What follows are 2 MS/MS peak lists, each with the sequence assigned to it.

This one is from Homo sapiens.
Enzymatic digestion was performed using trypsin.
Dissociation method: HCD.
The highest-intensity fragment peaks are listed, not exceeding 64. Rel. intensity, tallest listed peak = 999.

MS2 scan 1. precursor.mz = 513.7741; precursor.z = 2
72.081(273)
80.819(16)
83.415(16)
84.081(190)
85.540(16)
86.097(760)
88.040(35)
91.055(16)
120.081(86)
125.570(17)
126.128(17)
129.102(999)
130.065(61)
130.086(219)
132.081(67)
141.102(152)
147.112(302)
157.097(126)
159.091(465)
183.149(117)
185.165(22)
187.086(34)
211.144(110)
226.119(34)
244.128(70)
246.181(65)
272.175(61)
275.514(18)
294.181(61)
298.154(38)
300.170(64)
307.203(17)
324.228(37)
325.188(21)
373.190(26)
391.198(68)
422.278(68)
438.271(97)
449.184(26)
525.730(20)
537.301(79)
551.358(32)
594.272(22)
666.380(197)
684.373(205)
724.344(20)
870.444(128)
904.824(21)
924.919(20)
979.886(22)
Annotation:
- 147.112: y1 +K
- 294.181: y2 +F
- 422.278: y3 +K
- 537.301: y4 +D
- 684.373: y5 +F
- 870.444: y6 +W
- 157.097: b1 +[+43.0058]-I
- 130.086: y1-NH3
- 129.102: a1
- 244.128: internal DK
- 391.198: internal FDK
- 449.184: internal WFD
- 84.081: immonium K-NH3
- 86.097: immonium L/I
- 88.040: immonium D
- 120.081: immonium F
- 159.091: immonium W
Peptide matches:
  [+43.0058]-IWFDKFK (confidence 99%)
Modifications: carbamylation on the N-terminus; Chemical formula: C52H71N11O11; Monoisotopic mass: 1025.5335 Da; Precursor error: +0.2 ppm; Backbone bonds with an ion: 6 of 6; Residues the ladder does not order: none

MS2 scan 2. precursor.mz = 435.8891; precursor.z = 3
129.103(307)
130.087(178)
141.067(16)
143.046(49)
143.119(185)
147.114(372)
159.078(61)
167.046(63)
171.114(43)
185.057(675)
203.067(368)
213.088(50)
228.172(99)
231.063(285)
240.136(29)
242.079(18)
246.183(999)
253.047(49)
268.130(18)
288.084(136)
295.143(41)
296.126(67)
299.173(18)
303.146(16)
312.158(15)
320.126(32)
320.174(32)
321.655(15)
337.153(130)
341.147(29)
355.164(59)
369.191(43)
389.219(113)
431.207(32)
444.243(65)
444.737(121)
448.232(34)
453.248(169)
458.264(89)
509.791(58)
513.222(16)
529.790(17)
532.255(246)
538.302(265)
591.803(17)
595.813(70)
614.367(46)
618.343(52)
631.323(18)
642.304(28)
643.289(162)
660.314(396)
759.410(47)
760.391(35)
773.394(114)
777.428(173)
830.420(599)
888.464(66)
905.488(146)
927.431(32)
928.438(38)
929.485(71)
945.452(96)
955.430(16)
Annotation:
- 147.114: y1 +K
- 246.183: y2 +V
- 458.264: y4 +PD
- 614.367: y5 +R
- 777.428: y6 +Y
- 389.219: y6++
- 905.488: y7 +Q
- 453.248: y7++
- 509.791: y8++ +L
- 538.302: y9++ +G
- 595.813: y10++ +D
- 231.063: b2 +DD
- 288.084: b3 +G
- 945.452: b8
- 129.103: y1-H2O
- 130.087: y1-NH3
- 228.172: y2-H2O
- 299.173: y5-NH3++
- 888.464: y7-NH3
- 444.243: y7-H2O++
- 444.737: y7-NH3++
- 529.790: y9-NH3++
- 927.431: b8-H2O
- 203.067: a2
- 143.119: internal GL-CO
- 171.114: internal GL
- 213.088: internal PD
- 312.158: internal PDV
- 320.174: internal YR
- 369.191: internal RPD
- 448.232: internal QYR
- 532.255: internal YRPD
- 928.438: b8-H2O isotope
Peptide matches:
  DDGLQYRPDVK (confidence 99%)
Modifications: none; Chemical formula: C56H88N16O20; Monoisotopic mass: 1304.6361 Da; Precursor error: +7.2 ppm; Backbone bonds with an ion: 10 of 10; Residues the ladder does not order: none